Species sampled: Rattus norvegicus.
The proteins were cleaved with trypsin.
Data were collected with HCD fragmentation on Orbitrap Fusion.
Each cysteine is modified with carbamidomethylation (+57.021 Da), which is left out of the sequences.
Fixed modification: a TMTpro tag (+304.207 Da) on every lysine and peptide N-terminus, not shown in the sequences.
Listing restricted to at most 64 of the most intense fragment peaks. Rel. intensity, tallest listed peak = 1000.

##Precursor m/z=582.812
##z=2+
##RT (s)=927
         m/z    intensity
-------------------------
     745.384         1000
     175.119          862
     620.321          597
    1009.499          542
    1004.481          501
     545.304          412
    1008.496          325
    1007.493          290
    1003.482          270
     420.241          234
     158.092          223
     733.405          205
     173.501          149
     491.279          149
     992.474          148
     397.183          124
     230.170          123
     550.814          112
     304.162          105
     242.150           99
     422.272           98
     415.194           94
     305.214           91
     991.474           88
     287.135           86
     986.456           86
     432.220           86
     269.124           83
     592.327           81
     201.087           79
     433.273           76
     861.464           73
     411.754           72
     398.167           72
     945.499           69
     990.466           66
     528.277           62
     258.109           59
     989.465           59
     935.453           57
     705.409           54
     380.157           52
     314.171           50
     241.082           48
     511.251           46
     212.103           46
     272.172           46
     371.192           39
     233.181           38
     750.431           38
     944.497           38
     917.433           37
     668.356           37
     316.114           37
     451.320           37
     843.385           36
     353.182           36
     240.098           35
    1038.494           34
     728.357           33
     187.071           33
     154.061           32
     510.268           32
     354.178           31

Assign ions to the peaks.
- 175.119: y1
- 304.162: y2
- 432.220: y3
- 545.304: y4
- 745.384: y6
- 420.241: b1
- 491.279: b2
- 620.321: b3
- 733.405: b4
- 861.464: b5
- 158.092: y1-NH3
- 287.135: y2-NH3
- 415.194: y3-NH3
- 528.277: y4-NH3
- 728.357: y6-NH3
- 592.327: a3
- 705.409: a4
- 201.087: int(AE)
- 240.098: int(QE-H2O)
- 242.150: int(LQ)
- 258.109: int(QE)
- 314.171: int(AEL)
- 353.182: int(ELQ-H2O)
- 371.192: int(ELQ)
- 305.214: cleaved tag

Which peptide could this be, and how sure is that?
DAELQER
Confidence in the match: firm
Runners-up: nothing close

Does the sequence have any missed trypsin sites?
Missed sites: 0.

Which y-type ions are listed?
y1, y2, y3, y4 and y6.